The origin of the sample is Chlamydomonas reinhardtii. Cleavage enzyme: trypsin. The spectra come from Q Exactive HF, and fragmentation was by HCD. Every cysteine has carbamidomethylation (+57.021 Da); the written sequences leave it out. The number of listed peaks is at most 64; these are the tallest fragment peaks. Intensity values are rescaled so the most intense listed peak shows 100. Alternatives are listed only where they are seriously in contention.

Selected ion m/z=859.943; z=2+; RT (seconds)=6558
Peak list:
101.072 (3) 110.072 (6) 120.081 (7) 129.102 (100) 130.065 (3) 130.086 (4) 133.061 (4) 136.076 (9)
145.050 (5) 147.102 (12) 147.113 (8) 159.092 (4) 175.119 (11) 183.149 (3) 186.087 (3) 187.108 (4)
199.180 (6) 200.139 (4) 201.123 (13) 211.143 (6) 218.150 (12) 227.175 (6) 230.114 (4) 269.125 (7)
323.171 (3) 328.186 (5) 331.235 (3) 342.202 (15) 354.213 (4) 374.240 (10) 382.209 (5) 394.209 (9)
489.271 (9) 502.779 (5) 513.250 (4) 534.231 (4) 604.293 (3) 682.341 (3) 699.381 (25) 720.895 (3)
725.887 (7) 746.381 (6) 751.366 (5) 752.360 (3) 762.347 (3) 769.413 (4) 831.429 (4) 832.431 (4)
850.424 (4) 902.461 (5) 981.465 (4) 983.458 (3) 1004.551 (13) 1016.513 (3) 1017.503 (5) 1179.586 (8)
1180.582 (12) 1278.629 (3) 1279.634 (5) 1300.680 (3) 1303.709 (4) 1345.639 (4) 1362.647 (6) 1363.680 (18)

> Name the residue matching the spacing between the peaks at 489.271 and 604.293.
Observed 115.022, residue mass 115.027, matched to aspartate (D).

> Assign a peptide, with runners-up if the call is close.
DIKPGNIMVFDN(+0.98)GVAK
Estimated confidence: 99%

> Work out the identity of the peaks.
{"y(1)": 147.11, "y(2)": 218.15, "y(4)": 374.24, "y(5)": 489.27, "y(6)": 604.29, "y(7)": 751.37, "y(8)": 850.42, "y(9)": 981.47, "y(13)": 1362.65, "b(12)": 1345.64, "y(1)-H2O": 129.10, "y(1)-NH3": 130.09, "y(2)-H2O": 200.14, "y(8)-H2O": 832.43, "a(2)": 201.12, "F immonium": 120.08}

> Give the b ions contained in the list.
b12.

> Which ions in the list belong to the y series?
y1, y2, y4, y5, y6, y7, y8, y9 and y13.

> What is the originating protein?
non-specific serine/threonine protein kinase (CHLRE_12g560350v5, A0A2K3D5H6), residues 137 to 152.

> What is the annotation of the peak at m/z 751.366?
The identity of the m/z 751.366 peak is y(7): the last 7 residues (FDNGVAK), charge 1+.